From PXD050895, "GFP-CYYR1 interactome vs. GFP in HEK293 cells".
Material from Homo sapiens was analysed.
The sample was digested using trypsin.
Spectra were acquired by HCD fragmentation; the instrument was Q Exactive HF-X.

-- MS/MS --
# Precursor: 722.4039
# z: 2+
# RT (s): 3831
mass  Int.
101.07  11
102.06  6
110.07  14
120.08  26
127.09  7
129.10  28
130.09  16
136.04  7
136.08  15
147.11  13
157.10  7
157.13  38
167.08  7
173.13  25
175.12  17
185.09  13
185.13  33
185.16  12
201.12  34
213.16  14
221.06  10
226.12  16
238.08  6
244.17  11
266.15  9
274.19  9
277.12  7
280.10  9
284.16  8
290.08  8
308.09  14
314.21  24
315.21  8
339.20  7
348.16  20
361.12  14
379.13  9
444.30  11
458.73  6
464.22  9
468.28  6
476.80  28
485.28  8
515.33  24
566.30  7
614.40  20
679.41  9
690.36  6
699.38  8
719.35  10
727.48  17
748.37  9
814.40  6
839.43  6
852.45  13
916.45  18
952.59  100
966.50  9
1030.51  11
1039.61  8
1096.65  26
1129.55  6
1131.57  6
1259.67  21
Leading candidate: ALM[+31.9898]GSPQLVAAVVR, probability 0.90
Modifications: dioxidation on M3
Chemical formula: C62H110N18O19S
Bonds covered: 9 of 13
Precursor neutral mass: 1442.793 Da
What each peak is: 101.07 is Q immonium, 157.10 is int SP-CO, 157.13 is a2, 167.08 is int SP-H2O, 175.12 is y1, 185.09 is int SP, 185.13 is b2, 185.16 is int LV-CO, 213.16 is int LV, 221.06 is int M[+31.9898]G, 226.12 is int PQ, 274.19 is y2, 277.12 is int LM[+31.9898], 290.08 is int M[+31.9898]GS-H2O, 308.09 is int M[+31.9898]GS, 339.20 is int PQL, 348.16 is b3, 444.30 is y4, 468.28 is y9-NH3++, 476.80 is y9++, 515.33 is y5, 614.40 is y6, 727.48 is y7, 952.59 is y9, 1096.65 is y11, 1259.67 is y12